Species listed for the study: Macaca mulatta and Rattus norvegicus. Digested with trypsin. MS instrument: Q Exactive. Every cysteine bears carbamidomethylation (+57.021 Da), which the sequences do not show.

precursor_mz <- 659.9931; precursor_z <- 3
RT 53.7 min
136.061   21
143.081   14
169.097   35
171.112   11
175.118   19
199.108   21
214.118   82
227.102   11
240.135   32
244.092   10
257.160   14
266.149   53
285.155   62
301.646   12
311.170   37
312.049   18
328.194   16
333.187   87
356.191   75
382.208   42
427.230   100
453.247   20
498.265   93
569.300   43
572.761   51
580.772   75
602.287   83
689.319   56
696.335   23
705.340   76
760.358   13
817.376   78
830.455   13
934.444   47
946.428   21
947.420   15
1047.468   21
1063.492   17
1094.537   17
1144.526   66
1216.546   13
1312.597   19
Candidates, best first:
1. AAAAAAAAPPAPTEGASPGDSAR (near certain, 99%)
Chemical formula: C82H132N26O31 | Monoisotopic mass: 1976.9552 Da | Precursor mass error: +1.2 ppm | Cleavages seen: 17 of 22 | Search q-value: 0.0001 | Organism: Macaca mulatta | Precursor neutral mass: 1976.957 Da
Assigned peaks: 143.08 is b2 | 169.10 is int(AP) | 171.11 is int(PT-CO) | 175.12 is y1 | 199.11 is int(PT) | 214.12 is b3 | 240.14 is int(AAP) | 257.16 is a4 | 266.15 is int(APP) | 285.16 is b4 | 301.65 is y6^2+ | 311.17 is int(AAAP) | 328.19 is a5 | 333.19 is y3 | 356.19 is b5 | 427.23 is b6 | 498.27 is b7 | 569.30 is b8 | 572.76 is y12^2+ | 602.29 is y6 | 689.32 is y7 | 696.34 is y15-H2O^2+ | 705.34 is y15^2+ | 760.36 is y8 | 817.38 is y9 | 946.43 is y10 | 1047.47 is y11 | 1144.53 is y12 | 1312.60 is y14